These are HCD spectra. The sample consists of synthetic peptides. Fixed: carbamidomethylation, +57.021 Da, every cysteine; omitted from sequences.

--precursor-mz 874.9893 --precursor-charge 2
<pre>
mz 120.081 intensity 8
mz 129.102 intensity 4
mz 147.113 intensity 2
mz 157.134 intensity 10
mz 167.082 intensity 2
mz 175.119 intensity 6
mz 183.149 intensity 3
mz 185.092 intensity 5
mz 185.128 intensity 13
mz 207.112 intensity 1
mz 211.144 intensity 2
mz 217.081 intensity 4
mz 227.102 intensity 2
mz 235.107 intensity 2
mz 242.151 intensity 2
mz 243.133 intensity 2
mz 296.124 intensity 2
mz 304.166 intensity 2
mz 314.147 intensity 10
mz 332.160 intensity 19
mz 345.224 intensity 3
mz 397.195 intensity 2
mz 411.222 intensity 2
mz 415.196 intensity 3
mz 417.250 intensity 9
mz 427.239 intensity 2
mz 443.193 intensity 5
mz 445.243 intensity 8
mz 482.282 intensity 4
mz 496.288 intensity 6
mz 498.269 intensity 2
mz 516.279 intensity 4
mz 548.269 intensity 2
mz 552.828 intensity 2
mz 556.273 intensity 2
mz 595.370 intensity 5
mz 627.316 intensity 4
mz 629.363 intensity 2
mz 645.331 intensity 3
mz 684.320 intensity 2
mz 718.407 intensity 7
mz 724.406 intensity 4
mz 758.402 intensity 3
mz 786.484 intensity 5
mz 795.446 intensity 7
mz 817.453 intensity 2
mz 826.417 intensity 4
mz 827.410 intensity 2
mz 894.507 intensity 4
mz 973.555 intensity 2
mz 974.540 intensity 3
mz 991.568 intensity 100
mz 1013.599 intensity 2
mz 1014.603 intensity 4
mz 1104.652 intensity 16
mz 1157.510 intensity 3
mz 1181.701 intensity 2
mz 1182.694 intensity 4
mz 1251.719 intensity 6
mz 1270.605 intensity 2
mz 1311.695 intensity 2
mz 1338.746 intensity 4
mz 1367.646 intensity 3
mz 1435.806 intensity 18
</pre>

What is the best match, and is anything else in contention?
ALEPSFLPVAELHGLR
Confidence: near certain, 99%
Lower-ranked matches: n/a

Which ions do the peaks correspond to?
120.081 [imm F], 157.134 [a2], 167.082 [int PS-H2O], 175.119 [y1], 183.149 [int LP-CO], 185.092 [int PS], 185.128 [b2], 207.112 [int SF-CO], 211.144 [int LP], 227.102 [int EP], 235.107 [int SF], 243.133 [int LE], 314.147 [int PSF-H2O], 332.160 [int PSF], 345.224 [y3], 411.222 [b4], 445.243 [int PSFL], 482.282 [y4], 496.288 [y9++], 552.828 [y10++], 595.370 [y5], 627.316 [b6-H2O], 718.407 [y13++], 724.406 [y6], 758.402 [b7], 795.446 [y7], 894.507 [y8], 973.555 [y9-H2O], 974.540 [y9-NH3], 991.568 [y9], 1104.652 [y10], 1251.719 [y11], 1338.746 [y12], 1435.806 [y13]

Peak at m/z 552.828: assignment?
m/z 552.828 is identified as y10++, representing the last 10 residues (LPVAELHGLR), charge 2+.

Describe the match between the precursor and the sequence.
Taking 874.9883 as the calculated m/z, the error equals +1.1 ppm.

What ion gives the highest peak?
m/z 991.568 is due to y9, that is, the last 9 residues (PVAELHGLR), charge 1+.